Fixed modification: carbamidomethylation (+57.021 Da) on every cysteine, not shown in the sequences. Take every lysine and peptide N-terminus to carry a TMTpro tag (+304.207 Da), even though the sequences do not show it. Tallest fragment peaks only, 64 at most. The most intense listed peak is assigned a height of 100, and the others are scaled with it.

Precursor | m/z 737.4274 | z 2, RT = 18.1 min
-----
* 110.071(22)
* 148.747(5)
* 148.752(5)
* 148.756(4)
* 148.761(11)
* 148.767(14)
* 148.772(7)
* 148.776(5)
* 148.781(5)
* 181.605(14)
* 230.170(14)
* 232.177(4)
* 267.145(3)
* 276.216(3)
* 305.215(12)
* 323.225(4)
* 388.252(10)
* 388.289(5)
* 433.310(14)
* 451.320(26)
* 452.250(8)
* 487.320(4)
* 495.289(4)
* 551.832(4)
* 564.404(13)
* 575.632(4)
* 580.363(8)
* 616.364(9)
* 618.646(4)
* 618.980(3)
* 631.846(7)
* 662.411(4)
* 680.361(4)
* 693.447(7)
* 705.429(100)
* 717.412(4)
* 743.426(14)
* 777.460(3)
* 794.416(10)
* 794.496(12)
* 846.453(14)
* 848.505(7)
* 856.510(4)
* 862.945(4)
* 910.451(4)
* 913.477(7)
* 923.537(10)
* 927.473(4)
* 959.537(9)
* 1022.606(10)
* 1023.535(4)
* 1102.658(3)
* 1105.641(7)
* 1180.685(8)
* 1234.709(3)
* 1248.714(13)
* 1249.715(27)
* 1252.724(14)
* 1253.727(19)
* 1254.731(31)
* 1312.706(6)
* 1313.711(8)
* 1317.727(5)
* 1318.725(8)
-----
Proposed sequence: M(+15.99)VETELK (very strong)
Error: -0.2 ppm
Share of listed intensity explained: 41%
Cleavages seen: 6 of 6
Protein: 14-3-3 protein epsilon (Ywhae, P62259)
Protein's organism: Mus musculus
Residues whose order the peaks leave open: none
Ions assigned: 305.22 -> whole tag, 433.31 -> y1-H2O, 451.32 -> y1, 452.25 -> b1, 487.32 -> b2-CH4SO, 564.40 -> y2, 616.36 -> b3-CH4SO, 680.36 -> b3, 693.45 -> y3, 705.43 -> precursor-CH4SO^2+, 717.41 -> b4-CH4SO, 794.50 -> y4, 846.45 -> b5-CH4SO, 910.45 -> b5, 923.54 -> y5, 959.54 -> b6-CH4SO, 1022.61 -> y6, 1023.54 -> b6

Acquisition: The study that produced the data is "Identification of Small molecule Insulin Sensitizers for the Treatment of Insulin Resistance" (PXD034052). This sample is of Mus musculus origin. Experimental condition: multiplex: pooled TMTpro-16plex channels of mixed experimental conditions. Digestion of the proteins employed trypsin. Instrument: Orbitrap Eclipse; fragmentation: HCD.